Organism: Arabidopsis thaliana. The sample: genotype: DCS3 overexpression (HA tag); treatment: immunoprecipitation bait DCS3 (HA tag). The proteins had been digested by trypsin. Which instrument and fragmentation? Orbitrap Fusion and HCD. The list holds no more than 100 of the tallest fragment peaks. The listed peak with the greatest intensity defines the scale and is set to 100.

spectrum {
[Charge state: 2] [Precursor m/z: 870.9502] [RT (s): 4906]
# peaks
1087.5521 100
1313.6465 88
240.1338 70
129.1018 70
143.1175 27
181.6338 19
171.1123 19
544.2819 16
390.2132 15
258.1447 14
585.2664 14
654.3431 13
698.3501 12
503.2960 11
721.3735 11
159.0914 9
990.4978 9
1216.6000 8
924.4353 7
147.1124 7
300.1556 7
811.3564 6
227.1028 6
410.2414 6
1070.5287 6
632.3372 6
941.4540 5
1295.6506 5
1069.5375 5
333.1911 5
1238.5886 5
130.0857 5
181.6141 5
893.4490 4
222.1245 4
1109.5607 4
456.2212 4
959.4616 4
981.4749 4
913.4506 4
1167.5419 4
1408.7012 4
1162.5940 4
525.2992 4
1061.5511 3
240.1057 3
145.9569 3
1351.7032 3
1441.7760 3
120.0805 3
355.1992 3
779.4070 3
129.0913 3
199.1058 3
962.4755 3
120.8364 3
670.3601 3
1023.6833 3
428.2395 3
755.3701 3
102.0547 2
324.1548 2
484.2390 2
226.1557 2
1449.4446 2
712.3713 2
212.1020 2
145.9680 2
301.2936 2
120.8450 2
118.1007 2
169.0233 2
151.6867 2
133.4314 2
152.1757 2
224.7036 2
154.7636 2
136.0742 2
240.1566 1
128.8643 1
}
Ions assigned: y1 +K (147.11) | y2 +W (333.19) | y3 +G (390.21) | y4 +I (503.30) | y5 +E (632.34) | y6 +F (779.41) | y7 +N (893.45) | y8 +P (990.50) | y9 +P (1087.55) | y9(2+) (544.28) | y10 +E (1216.60) | y11 +P (1313.65) | y12(2+) +K (721.37) | b2 +GI (171.11) | b3 +E (300.16) | b5 +KP (525.30) | b6 +E (654.34) | b10 (1109.56) | b11 +E (1238.59) | b13 +IG (1408.70) | y1-18 (129.10) | y1-17 (130.09) | y9-18 (1069.54) | y9-17 (1070.53) | y11-18 (1295.65) | y12-18(2+) (712.37) | b4-18 (410.24) | a2 (143.12) | int PE-28 (199.11) | int PN (212.10) | int KP (226.16) | int PE (227.10) | int EK-18 (240.13) | int EK (258.14) | int PEP (324.15) | int EKP (355.20) | int PPNF (456.22) | int EKPE (484.24) | int PPNFE (585.27) | int PPNFEI (698.35) | imm(E) (102.05) | imm(F) (120.08) | imm(W) (159.09)
Candidate sequences:
1) GIEKPEPPNFEIGWK, probability 99%
Chemical formula: C82H121N19O23; Theoretical neutral mass: 1739.8883 Da; Intensity explained: 83%; Cleavages seen: 13 of 14; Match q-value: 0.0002; Species: Arabidopsis thaliana; Observed mass: 1739.886 Da